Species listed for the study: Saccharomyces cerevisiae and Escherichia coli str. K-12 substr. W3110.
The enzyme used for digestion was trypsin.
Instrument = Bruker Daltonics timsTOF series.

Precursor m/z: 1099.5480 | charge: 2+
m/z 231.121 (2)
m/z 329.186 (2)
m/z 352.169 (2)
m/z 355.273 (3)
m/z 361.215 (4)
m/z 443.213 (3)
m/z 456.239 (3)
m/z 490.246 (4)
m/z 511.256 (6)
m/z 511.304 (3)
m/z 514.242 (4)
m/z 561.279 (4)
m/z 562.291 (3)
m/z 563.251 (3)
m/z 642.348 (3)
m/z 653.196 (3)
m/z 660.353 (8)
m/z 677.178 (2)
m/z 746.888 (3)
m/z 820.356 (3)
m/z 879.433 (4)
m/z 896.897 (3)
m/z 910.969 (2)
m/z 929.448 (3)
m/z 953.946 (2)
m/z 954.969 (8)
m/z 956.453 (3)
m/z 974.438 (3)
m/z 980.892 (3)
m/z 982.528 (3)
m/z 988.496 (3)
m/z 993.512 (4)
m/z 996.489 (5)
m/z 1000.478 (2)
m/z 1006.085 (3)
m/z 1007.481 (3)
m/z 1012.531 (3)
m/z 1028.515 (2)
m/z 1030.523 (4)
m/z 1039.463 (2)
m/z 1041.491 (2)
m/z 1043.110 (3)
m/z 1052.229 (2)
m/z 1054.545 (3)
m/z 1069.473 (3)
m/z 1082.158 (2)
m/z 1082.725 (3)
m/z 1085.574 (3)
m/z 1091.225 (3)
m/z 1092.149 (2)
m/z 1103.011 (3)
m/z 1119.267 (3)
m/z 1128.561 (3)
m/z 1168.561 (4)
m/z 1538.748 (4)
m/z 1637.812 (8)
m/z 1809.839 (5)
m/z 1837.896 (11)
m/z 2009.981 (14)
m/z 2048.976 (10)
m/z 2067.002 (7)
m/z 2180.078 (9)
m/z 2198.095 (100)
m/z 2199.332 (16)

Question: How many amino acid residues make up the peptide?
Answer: 21 residues in total.

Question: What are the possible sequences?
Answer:
- DPANLKWDEVGVDVVAEATGL	very high, 99%

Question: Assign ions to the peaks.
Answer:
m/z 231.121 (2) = none
m/z 329.186 (2) = none
m/z 352.169 (2) = none
m/z 355.273 (3) = none
m/z 361.215 (4) = none
m/z 443.213 (3) = none
m/z 456.239 (3) = none
m/z 490.246 (4) = y5
m/z 511.256 (6) = b5
m/z 511.304 (3) = none
m/z 514.242 (4) = none
m/z 561.279 (4) = none
m/z 562.291 (3) = none
m/z 563.251 (3) = none
m/z 642.348 (3) = y7-H2O
m/z 653.196 (3) = none
m/z 660.353 (8) = y7
m/z 677.178 (2) = none
m/z 746.888 (3) = none
m/z 820.356 (3) = none
m/z 879.433 (4) = none
m/z 896.897 (3) = none
m/z 910.969 (2) = none
m/z 929.448 (3) = none
m/z 953.946 (2) = none
m/z 954.969 (8) = b18²⁺
m/z 956.453 (3) = none
m/z 974.438 (3) = none
m/z 980.892 (3) = none
m/z 982.528 (3) = none
m/z 988.496 (3) = none
m/z 993.512 (4) = y19²⁺
m/z 996.489 (5) = b19-H2O²⁺
m/z 1000.478 (2) = none
m/z 1006.085 (3) = none
m/z 1007.481 (3) = none
m/z 1012.531 (3) = y11-H2O
m/z 1028.515 (2) = none
m/z 1030.523 (4) = none
m/z 1039.463 (2) = none
m/z 1041.491 (2) = none
m/z 1043.110 (3) = none
m/z 1052.229 (2) = none
m/z 1054.545 (3) = none
m/z 1069.473 (3) = none
m/z 1082.158 (2) = none
m/z 1082.725 (3) = none
m/z 1085.574 (3) = none
m/z 1091.225 (3) = none
m/z 1092.149 (2) = none
m/z 1103.011 (3) = none
m/z 1119.267 (3) = none
m/z 1128.561 (3) = none
m/z 1168.561 (4) = b10
m/z 1538.748 (4) = b14
m/z 1637.812 (8) = b15
m/z 1809.839 (5) = none
m/z 1837.896 (11) = b17
m/z 2009.981 (14) = b19
m/z 2048.976 (10) = b20-H2O
m/z 2067.002 (7) = b20
m/z 2180.078 (9) = none
m/z 2198.095 (100) = prec
m/z 2199.332 (16) = none

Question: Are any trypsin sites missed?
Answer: No cut occurred after K6, so the count is 1.

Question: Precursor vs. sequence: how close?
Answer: The calculated value is m/z 1099.5524, and the resulting error is -4.0 ppm.

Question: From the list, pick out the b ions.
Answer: b5, b10, b14, b15, b17, b18, b19 and b20.